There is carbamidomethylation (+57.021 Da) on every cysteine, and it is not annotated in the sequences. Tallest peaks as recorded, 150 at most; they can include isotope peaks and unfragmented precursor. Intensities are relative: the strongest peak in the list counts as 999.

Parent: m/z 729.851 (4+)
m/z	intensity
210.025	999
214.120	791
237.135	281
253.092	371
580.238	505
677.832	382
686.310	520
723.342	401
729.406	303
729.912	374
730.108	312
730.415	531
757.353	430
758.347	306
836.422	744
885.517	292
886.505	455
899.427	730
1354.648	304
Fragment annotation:
mz,ion
214.120,b2
237.135,int VH
253.092,int HD
580.238,int PTEHD
677.832,y11^2+
723.342,b7
836.422,b8
899.427,y7
1354.648,y11
Best match: NVVHDSALFPTEHDPETKPSHEHHR - 60%
Precursor neutral mass: 2915.375 Da

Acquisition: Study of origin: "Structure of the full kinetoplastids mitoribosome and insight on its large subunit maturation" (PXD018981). Organisms in this study: Leishmania tarentolae and Trypanosoma cruzi cruzi. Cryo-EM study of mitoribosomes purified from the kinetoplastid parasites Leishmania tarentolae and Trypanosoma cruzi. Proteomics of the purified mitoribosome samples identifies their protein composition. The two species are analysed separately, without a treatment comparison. Enzyme: trypsin. MS instrument: Q Exactive.